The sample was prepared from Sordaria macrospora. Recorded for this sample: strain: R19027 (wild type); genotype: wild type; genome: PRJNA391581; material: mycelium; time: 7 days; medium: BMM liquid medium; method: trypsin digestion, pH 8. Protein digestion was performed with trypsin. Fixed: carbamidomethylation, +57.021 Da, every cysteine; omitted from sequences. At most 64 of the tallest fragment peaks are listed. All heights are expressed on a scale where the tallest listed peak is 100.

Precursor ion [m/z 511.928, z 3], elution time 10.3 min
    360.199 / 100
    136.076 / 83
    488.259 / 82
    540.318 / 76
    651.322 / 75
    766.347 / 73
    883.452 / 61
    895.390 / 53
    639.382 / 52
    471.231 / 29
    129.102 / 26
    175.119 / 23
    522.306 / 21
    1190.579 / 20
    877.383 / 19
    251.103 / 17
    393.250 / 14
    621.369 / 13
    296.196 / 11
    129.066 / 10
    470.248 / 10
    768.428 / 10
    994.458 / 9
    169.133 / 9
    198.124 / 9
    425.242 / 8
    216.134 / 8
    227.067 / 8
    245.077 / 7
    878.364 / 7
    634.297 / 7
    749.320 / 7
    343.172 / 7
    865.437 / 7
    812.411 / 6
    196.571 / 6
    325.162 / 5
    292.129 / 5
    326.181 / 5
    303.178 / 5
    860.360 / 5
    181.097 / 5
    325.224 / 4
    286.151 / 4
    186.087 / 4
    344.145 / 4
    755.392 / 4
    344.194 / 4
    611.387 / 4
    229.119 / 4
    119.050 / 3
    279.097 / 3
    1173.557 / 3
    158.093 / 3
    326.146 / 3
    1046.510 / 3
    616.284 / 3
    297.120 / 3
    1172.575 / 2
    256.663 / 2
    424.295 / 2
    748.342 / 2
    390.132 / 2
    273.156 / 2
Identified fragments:
175.119: y1
303.178: y2
360.199: y3
488.259: y4
651.322: y5
766.347: y6
895.390: y7
994.458: y8
1190.579: y10
129.066: b2
344.194: b4
540.318: b6
639.382: b7
768.428: b8
883.452: b9
1046.510: b10
158.093: y1-NH3
286.151: y2-NH3
343.172: y3-NH3
470.248: y4-H2O
471.231: y4-NH3
634.297: y5-NH3
748.342: y6-H2O
749.320: y6-NH3
877.383: y7-H2O
878.364: y7-NH3
1172.575: y10-H2O
1173.557: y10-NH3
326.181: b4-H2O
522.306: b6-H2O
621.369: b7-H2O
865.437: b9-H2O
611.387: a7
186.087: internal-QG
198.124: internal-SK-H2O
216.134: internal-SK
227.067: internal-ED-H2O
229.119: internal-VE
245.077: internal-ED
251.103: internal-DY-CO
273.156: internal-GSK
279.097: internal-DY
292.129: internal-YQ
296.196: internal-PVV
325.224: internal-KPV
344.145: internal-VED
425.242: internal-PVVE
136.076: Imm-Y
Top candidate: AGSKPVVEDYQGQR
How sure: 0.99
Elemental formula: C65H104N20O23 | Theoretical neutral mass: 1532.7583 Da | Matched intensity: 91% | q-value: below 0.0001 | Protein match: protein disulfide-isomerase (SMACR_01494, A0A8S8ZG83) | Residues: 116-129 | Observed mass: 1532.762 Da | Order not fixed by the main ion series: A1-G2, S3-K4, P5-V6